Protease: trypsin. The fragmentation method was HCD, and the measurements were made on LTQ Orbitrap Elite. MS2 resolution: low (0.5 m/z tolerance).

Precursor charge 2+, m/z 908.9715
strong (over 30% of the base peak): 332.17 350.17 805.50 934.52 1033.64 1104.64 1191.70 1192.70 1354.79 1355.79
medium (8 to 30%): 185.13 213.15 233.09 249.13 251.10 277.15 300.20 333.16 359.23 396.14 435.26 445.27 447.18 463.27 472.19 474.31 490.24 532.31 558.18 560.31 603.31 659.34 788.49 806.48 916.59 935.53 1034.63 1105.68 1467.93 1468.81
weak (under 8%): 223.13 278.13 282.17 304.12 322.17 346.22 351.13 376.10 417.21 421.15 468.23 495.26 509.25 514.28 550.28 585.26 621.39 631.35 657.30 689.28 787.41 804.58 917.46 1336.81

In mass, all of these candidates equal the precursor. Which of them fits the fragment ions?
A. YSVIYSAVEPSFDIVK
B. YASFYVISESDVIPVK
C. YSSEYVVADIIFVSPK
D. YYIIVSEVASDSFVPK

Choice A, YSVIYSAVEPSFDIVK.

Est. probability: 99%
Peaks accounted for: 223.13 = a2; 233.09 = b2-H2O; 251.10 = b2; 322.17 = a3; 332.17 = b3-H2O; 350.17 = b3; 351.13 = b3 isotope; 359.23 = y3; 435.26 = a4; 445.27 = b4-H2O; 463.27 = b4; 474.31 = y4; 603.31 = y5-H2O; 621.39 = y5; 787.41 = y7-H2O; 788.49 = y7-NH3; 805.50 = y7; 806.48 = y7 isotope; 916.59 = y8-H2O; 934.52 = y8; 935.53 = y8 isotope; 1033.64 = y9; 1034.63 = y9 isotope; 1104.64 = y10; 1105.68 = y10 isotope; 1191.70 = y11; 1192.70 = y11 isotope; 1336.81 = y12-H2O; 1354.79 = y12; 1355.79 = y12 isotope; 1467.93 = y13; 1468.81 = y13 isotope